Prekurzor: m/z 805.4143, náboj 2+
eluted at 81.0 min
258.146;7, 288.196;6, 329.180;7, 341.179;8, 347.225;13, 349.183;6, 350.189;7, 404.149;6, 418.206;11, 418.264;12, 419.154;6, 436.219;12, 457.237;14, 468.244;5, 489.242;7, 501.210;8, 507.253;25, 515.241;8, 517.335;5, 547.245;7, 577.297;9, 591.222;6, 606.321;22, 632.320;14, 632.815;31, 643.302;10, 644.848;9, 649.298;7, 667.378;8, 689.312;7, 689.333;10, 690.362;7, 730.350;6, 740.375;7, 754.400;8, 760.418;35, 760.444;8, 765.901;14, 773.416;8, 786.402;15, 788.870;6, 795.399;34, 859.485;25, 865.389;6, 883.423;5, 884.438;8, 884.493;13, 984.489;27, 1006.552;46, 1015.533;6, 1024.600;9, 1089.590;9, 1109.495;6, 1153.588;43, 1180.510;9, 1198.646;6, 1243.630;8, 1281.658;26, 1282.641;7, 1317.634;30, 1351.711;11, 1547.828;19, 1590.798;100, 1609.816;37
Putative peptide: SGLAQM[+15.9949]FVNEVASIK - 99%
Modified residues: oxidation on M6 | Calculated mass: 1608.8181 Da | Precursor error: -2.5 ppm | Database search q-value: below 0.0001 | Neutral mass: 1608.814 Da | Stretches of unproven order: S1-L3, N9-E10, S13-K15
Fragment annotation:
258.146;7 = b3, 288.196;6 = ?, 329.180;7 = b4, 341.179;8 = ?, 347.225;13 = y3, 349.183;6 = ?, 350.189;7 = ?, 404.149;6 = ?, 418.206;11 = ?, 418.264;12 = y4, 419.154;6 = ?, 436.219;12 = ?, 457.237;14 = b5, 468.244;5 = ?, 489.242;7 = ?, 501.210;8 = ?, 507.253;25 = ?, 515.241;8 = ?, 517.335;5 = y5, 547.245;7 = ?, 577.297;9 = y10²⁺, 591.222;6 = ?, 606.321;22 = ?, 632.320;14 = y11-H2O²⁺, 632.815;31 = y11-NH3²⁺, 643.302;10 = ?, 644.848;9 = ?, 649.298;7 = ?, 667.378;8 = ?, 689.312;7 = ?, 689.333;10 = ?, 690.362;7 = ?, 730.350;6 = ?, 740.375;7 = ?, 754.400;8 = ?, 760.418;35 = y7, 760.444;8 = ?, 765.901;14 = ?, 773.416;8 = prec-CH4SO²⁺, 786.402;15 = ?, 788.870;6 = ?, 795.399;34 = ?, 859.485;25 = y8, 865.389;6 = ?, 883.423;5 = ?, 884.438;8 = ?, 884.493;13 = ?, 984.489;27 = ?, 1006.552;46 = y9, 1015.533;6 = ?, 1024.600;9 = ?, 1089.590;9 = y10-CH4SO, 1109.495;6 = ?, 1153.588;43 = y10, 1180.510;9 = ?, 1198.646;6 = ?, 1243.630;8 = ?, 1281.658;26 = y11, 1282.641;7 = ?, 1317.634;30 = ?, 1351.711;11 = ?, 1547.828;19 = ?, 1590.798;100 = ?, 1609.816;37 = prec

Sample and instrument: The peptides come from proteins digested with trypsin. Instrument: timsTOF Pro.